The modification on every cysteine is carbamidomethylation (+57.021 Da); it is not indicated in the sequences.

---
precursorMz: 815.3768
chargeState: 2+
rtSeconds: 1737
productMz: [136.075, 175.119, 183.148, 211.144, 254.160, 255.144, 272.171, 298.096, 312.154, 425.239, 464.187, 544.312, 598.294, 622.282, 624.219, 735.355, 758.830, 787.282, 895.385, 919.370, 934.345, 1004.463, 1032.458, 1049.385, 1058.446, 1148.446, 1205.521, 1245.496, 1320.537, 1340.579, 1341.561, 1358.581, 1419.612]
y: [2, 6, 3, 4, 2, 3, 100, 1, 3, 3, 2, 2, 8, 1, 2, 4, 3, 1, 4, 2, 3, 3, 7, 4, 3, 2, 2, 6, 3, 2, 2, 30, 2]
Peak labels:
ion	m/z
y1 +R	175.119
y2 +P	272.171
y5 +PND	598.294
y6 +H	735.355
y8 +YC	1058.446
y9 +F	1205.521
y10 +D	1320.537
y11 +V	1419.612
y12^2 +P	758.830
b2 +LP	211.144
b4 +VD	425.239
b8	1032.458
b10^2 +PN	622.282
b11 +D	1358.581
y2-H2O	254.160
y2-NH3	255.144
b11-H2O	1340.579
b11-NH3	1341.561
a2	183.148
a8	1004.463
int. CH	298.096
int. PVD	312.154
int. HPND	464.187
immonium Y	136.075
Candidate: LPVDFYCHPNDPR
ID confidence: 0.99
Monoisotopic mass: 1628.7406 Da
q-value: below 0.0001
Protein: Uncharacterized protein (NEZAVI_LOCUS6971, A0A9P0H836)
Residues: 88-100
Species: Nezara viridula
Neutral mass: 1628.739 Da
Order not shown by the fragments: Y6-C7, P9-N10

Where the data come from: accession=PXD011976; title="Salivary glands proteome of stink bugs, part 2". Species sampled: Nezara viridula. Conditions of this sample: material: salivary glands; sex and stage: mature female; extract: soluble protein extract, trypsin digest. Peptides were generated by digestion with trypsin. The mass spectrometer was Q Exactive Plus.